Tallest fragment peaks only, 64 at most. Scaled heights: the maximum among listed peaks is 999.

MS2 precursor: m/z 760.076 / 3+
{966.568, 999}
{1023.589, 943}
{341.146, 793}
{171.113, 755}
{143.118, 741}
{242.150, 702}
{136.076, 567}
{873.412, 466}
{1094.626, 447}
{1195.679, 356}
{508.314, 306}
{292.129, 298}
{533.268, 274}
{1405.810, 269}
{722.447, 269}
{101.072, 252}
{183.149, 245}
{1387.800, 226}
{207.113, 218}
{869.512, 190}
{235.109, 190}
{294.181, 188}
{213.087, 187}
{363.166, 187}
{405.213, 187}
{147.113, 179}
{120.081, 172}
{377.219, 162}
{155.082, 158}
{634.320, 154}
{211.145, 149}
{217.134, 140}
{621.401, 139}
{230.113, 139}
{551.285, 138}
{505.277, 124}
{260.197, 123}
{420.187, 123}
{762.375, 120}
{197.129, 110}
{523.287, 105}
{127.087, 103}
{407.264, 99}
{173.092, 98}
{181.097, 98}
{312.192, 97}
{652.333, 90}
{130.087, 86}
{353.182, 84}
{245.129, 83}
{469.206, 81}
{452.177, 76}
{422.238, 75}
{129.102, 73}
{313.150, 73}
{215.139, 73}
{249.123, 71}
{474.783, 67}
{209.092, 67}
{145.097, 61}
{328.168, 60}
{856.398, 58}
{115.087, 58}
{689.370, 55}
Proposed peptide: GIAYQPDQPLTAGPFTITFLK
Confidence in the match: very strong, 99%
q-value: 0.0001; Protein match: Probable metallo-hydrolase YhfI (yhfI, O07607); Protein positions: 111-131; Precursor neutral mass: 2277.206 Da
Peak annotations: 966.568 y8, 1023.589 y9, 341.146 int. QPD, 171.113 b2, 143.118 a2, 242.150 b3, 136.076 Imm-Y, 873.412 b8, 1094.626 y10, 1195.679 y11, 508.314 y4, 292.129 int. YQ, 533.268 b5, 1405.810 y13, 722.447 y6, 101.072 Imm-Q, 183.149 int. PL-CO, 1387.800 y13-H2O, 207.113 int. AY-CO, 869.512 y7, 235.109 int. AY, 294.181 int. PLT-H2O, 213.087 int. PD, 363.166 int. AYQ, 405.213 b4, 147.113 y1, 120.081 Imm-F, 377.219 a4, 155.082 int. GP, 211.145 int. PL, 217.134 int. PF-CO, 621.401 y5, 230.113 int. TAG, 551.285 int. PDQPL, 505.277 a5, 260.197 y2, 197.129 int. LT-H2O, 127.087 int. GP-CO, 407.264 y3, 173.092 int. TA, 312.192 int. PLT, 652.333 int. PDQPLT, 130.087 y1-NH3, 245.129 int. PF, 469.206 int. QPDQ, 129.102 y1-H2O, 215.139 int. LT, 249.123 int. FT, 474.783 y8-H2O^2, 145.097 int. TA-CO

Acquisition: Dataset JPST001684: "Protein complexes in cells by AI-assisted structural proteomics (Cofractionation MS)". Derived from Bacillus subtilis subsp. subtilis str. 168. Experimental condition: strain: 168. The digest was prepared with trypsin. MS/MS acquired on Q Exactive.